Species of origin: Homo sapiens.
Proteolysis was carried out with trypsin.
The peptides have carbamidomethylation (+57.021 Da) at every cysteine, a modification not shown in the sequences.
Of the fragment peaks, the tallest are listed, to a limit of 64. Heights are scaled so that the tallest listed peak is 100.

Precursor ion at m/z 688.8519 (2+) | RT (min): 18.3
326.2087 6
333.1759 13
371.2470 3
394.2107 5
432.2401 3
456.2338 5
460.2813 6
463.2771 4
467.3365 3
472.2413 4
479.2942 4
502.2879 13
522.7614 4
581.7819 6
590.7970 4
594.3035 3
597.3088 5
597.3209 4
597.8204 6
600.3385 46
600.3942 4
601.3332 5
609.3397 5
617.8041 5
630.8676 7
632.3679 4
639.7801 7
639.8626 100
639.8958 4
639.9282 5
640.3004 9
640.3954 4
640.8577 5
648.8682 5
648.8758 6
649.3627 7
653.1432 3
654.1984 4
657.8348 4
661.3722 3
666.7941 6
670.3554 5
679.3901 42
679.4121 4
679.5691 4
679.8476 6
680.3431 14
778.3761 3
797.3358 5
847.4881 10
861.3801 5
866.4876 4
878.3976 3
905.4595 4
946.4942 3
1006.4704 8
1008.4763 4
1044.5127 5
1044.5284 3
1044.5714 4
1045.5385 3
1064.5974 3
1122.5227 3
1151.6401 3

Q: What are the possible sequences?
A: LTRPAAS(+79.97)PAVGEK
Confidence: secure

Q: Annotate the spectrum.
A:
333.1759	y3
432.2401	y4
600.3385	y6
1006.4704	y10
581.7819	y11 2+
371.2470	b3
1044.5284	b10
522.7614	b10 2+
1064.5974	y11-H3PO4
679.3901	b7-H3PO4
847.4881	b9-H3PO4
502.2879	b11-H3PO4 2+
639.8626	precursor-H3PO4 2+
679.8476	precursor-H2O 2+
680.3431	precursor-NH3 2+
1045.5385	b10 isotope

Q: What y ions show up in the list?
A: y3, y4, y6, y10 and y11.

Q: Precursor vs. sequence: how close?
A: The theoretical value, m/z 688.8503, yields a relative error of +2.3 ppm.

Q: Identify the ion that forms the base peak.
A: Assignment for m/z 639.8626: precursor-H3PO4 2+, i.e. the whole peptide after loss of phosphoric acid.

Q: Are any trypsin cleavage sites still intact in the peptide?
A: The peptide contains none.